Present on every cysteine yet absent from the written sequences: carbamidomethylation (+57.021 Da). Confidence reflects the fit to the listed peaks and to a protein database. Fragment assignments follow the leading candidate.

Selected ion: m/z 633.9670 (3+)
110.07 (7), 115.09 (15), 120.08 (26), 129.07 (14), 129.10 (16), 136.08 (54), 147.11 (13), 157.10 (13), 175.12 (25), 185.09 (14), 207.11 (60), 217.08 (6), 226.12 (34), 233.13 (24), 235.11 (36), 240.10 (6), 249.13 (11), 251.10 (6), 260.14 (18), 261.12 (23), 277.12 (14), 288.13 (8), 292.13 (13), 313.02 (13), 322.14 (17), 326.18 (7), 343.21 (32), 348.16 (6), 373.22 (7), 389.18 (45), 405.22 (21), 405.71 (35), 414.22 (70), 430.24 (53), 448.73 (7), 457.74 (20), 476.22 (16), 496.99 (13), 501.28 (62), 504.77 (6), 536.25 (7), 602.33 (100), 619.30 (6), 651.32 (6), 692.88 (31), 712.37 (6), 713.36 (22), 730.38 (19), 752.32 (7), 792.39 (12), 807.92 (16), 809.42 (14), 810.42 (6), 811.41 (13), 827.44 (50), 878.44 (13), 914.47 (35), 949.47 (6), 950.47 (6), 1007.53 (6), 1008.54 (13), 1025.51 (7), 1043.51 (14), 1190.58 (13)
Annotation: 175.12 = y1; 343.21 = y3; 430.24 = y4; 501.28 = y5; 602.33 = y6; 730.38 = y7; 827.44 = y8; 414.22 = y8++; 914.47 = y9; 457.74 = y9++; 1043.51 = y10; 1190.58 = y11; 235.11 = b2; 322.14 = b3; 326.18 = y3-NH3; 712.37 = y7-H2O; 713.36 = y7-NH3; 809.42 = y8-H2O; 810.42 = y8-NH3; 405.22 = y8-H2O++; 405.71 = y8-NH3++; 448.73 = y9-H2O++; 1025.51 = y10-H2O; 207.11 = a2; 157.10 = SP-CO internal; 185.09 = SP internal; 217.08 = ES internal; 226.12 = PQ internal; 233.13 = PY-CO internal; 249.13 = FE-CO internal; 251.10 = YS internal; 261.12 = PY internal; 277.12 = FE internal; 292.13 = YQ internal; 348.16 = YSP internal; 389.18 = PYQ internal; 476.22 = SPYQ internal; 536.25 = PYQF internal; 752.32 = PYQFES internal; 120.08 = imm. F; 136.08 = imm. Y
Matches:
#1 AYSPYQFESPQTASPAR (prob. 99%)
Mods: none | Molecular formula: C85H122N22O28 | Calculated mass: 1898.8799 Da | Error: -0.4 ppm | Intensity explained: 80% | Protein: Insulin-like peptide INSL6 (INSL6, Q9Y581) | Protein positions: 74-90 | Protein's organism: Homo sapiens | Precursor neutral mass: 1898.879 Da | Residues the ladder does not order: A1-Y2, P4-Q6, P15-A16

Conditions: Source species: Homo sapiens. The method of fragmentation was HCD.